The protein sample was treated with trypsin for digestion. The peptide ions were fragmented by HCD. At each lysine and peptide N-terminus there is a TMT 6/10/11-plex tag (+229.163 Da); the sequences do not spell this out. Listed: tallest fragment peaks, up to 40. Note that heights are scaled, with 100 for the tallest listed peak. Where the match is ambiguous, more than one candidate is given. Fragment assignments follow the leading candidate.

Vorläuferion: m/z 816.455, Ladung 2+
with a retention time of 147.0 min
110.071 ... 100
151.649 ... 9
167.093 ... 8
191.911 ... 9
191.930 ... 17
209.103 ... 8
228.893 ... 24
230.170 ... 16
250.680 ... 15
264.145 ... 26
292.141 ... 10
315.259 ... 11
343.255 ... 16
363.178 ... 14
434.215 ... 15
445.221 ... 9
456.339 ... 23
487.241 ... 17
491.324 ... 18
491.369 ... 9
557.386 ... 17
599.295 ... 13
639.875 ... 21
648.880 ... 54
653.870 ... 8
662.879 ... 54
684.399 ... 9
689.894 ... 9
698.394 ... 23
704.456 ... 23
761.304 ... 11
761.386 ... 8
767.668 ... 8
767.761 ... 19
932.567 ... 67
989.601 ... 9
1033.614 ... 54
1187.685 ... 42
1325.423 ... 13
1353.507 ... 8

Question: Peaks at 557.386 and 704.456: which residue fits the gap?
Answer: That is a gap of 147.070, so it matches phenylalanine (F) (residue mass 147.068).

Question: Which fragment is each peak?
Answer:
y4: 445.221
y6: 599.295
b1: 343.255
b2: 456.339
b3: 557.386
b4: 704.456
b6: 932.567
b7: 1033.614
b9: 1187.685
b10++: 662.879
b11++: 698.394
b10-H2O++: 653.870
a1: 315.259
int. HA: 209.103
int. PGH: 292.141
int. PGHA: 363.178
int. PGHAA: 434.215
imm. H: 110.071
tag ion: 230.170

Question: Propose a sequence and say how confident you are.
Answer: LITFLDTPGHAAF
Certainty: firm, 99%